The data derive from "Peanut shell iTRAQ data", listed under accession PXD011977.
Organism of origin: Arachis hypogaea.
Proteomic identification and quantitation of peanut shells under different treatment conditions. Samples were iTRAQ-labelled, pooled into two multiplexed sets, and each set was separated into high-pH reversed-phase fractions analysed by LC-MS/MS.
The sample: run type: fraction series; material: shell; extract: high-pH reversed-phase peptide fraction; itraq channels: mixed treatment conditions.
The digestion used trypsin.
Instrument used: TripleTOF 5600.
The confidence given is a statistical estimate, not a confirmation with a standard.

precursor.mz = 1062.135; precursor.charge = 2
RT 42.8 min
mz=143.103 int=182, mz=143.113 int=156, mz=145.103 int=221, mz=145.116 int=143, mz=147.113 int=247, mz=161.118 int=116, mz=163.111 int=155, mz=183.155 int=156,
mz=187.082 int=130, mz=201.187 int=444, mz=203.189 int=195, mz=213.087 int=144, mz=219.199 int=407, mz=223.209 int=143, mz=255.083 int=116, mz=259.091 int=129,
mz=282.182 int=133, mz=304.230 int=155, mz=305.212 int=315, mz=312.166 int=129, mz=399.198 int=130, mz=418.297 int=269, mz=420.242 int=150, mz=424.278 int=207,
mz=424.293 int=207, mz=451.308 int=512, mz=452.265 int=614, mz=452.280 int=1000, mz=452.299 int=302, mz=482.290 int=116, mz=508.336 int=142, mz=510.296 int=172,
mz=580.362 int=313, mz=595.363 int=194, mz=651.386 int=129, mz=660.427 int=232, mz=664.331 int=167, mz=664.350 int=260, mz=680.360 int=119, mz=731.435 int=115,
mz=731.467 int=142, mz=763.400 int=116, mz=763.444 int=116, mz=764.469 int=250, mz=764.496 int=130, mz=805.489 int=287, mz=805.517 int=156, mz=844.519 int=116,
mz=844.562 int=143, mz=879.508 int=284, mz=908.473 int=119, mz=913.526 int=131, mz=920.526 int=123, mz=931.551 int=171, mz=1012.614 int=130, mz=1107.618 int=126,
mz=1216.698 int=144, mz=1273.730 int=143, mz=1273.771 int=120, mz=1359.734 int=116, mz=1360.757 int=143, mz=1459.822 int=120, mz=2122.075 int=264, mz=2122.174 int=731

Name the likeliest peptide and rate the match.
[+304.2054]-FPDVSPLAIDLAEK[+304.2054]
Confidence: firm, 99%
Lower-ranked matches: none

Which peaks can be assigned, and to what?
580.362,y2+
651.386,y3+
764.469,y4+
879.508,y5+
1273.771,y9+
452.280,b1+
664.350,b3+
763.444,b4+
1359.734,b10+
424.293,a1+
282.182,internal PLA
305.212,intact tag

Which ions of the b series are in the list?
b1, b3, b4 and b10.

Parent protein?
Mitogen-activated protein kinase (MAPK13, A0A445E4F4), residues 287 to 300.